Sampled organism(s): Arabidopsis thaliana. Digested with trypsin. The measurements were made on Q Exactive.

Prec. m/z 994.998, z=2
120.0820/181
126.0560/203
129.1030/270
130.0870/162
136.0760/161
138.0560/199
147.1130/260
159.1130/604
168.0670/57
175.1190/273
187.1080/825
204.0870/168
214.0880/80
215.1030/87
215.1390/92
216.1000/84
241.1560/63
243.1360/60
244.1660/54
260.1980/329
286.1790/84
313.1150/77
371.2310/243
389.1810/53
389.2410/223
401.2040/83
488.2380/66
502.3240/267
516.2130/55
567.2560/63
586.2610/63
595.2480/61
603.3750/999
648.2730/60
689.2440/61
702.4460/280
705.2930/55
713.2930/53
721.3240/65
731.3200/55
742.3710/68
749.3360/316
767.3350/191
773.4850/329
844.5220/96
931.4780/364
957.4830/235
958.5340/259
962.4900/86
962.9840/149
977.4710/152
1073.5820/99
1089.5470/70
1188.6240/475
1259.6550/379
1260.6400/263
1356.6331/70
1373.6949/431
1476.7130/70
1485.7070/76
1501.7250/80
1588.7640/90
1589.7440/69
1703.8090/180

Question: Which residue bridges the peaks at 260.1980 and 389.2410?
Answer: gap=129.0430; residue=glutamate (E); residue mass=129.0426

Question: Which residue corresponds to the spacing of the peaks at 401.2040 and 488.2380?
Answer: The distance between the peaks is 87.0340, which fits the residue mass of serine (S), 87.0320.

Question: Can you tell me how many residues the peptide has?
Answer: It contains 19 residues.

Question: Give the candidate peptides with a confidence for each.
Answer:
#1 SVVDSQNADDNAAVTLELK (prob. 99%)

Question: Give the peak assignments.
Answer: y1-H2O at 129.1030, y1-NH3 at 130.0870, y1 at 147.1130, a2 at 159.1130, b2 at 187.1080, VD internal at 215.1030, TL internal at 215.1390, SQ internal at 216.1000, LE internal at 243.1360, y2 at 260.1980, b3 at 286.1790, y3-H2O at 371.2310, y3 at 389.2410, b4 at 401.2040, b5 at 488.2380, y4 at 502.3240, y5 at 603.3750, y6 at 702.4460, y14-H2O(2+) at 742.3710, y7 at 773.4850, y8 at 844.5220, y10 at 1073.5820, y11 at 1188.6240, y12 at 1259.6550, y13 at 1373.6949, y15 at 1588.7640, y16 at 1703.8090

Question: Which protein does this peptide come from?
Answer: glucose-6-phosphate 1-epimerase (At5g66530, Q9FJY6), residues 121 to 139 (other genes whose proteins hold it: 3).

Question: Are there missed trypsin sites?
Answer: Missed sites: 0.